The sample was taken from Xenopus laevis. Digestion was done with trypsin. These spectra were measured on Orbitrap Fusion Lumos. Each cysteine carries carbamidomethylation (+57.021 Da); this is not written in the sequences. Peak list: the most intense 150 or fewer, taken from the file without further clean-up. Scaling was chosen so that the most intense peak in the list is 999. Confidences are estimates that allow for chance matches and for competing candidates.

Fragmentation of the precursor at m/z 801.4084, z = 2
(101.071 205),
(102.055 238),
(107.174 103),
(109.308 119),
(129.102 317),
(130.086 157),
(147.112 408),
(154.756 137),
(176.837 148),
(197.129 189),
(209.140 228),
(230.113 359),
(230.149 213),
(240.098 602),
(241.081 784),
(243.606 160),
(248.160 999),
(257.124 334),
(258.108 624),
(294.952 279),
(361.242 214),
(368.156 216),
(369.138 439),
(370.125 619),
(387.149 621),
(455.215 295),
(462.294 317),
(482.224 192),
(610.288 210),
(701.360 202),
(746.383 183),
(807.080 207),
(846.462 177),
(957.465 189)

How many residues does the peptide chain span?
It has 13 residues.

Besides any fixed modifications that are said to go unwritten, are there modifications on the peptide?
No modification to report.

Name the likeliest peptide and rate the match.
- QEEIQQQQQTITK (0.99)

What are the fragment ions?
147.112 y1
248.160 y2
361.242 y3
462.294 y4
846.462 y7
258.108 b2
387.149 b3
129.102 y1-H2O
130.086 y1-NH3
230.149 y2-H2O
240.098 b2-H2O
241.081 b2-NH3
369.138 b3-H2O
370.125 b3-NH3
482.224 b4-H2O
610.288 b5-H2O
101.071 a1
230.113 a2
257.124 internal-QQ
102.055 imm E

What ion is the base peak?
Ion: y2. m/z: 248.160. Corresponds to the last 2 residues (TK), charge 1+.

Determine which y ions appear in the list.
y1, y2, y3, y4 and y7.